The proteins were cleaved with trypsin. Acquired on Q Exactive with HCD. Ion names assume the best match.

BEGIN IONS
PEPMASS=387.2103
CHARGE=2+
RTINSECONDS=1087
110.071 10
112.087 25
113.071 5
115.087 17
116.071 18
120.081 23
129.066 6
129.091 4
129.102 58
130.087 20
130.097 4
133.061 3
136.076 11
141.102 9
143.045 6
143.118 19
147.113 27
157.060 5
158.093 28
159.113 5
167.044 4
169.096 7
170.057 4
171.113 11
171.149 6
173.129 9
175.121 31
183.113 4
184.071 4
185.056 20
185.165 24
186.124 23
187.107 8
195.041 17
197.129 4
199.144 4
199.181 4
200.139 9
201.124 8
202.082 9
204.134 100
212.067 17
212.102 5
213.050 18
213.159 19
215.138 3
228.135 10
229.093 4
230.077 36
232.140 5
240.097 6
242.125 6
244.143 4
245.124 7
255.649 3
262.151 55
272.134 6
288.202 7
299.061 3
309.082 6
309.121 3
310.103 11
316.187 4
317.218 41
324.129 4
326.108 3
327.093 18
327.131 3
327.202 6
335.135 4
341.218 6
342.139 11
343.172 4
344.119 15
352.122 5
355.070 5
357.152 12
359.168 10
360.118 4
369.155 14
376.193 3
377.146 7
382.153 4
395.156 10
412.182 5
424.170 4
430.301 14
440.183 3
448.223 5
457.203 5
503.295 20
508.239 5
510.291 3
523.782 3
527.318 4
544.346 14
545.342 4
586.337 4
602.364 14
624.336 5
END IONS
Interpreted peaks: 147.113 = y1 +K; 204.134 = y2 +G; 317.218 = y3 +L; 430.301 = y4 +L; 544.346 = y5 +N; 230.077 = b2 +DN; 344.119 = b3 +N; 457.203 = b4 +L; 129.102 = y1-H2O; 130.087 = y1-NH3; 186.124 = y2-H2O; 187.107 = y2-NH3; 527.318 = y5-NH3; 212.067 = b2-H2O; 213.050 = b2-NH3; 326.108 = b3-H2O; 327.093 = b3-NH3; 440.183 = b4-NH3; 202.082 = a2; 341.218 = internal-NLL
Ranking:
- DNNLLGK (confidence 80%)
- DNNILGK (confidence 15%)
These differ only by I and L, which have the same mass.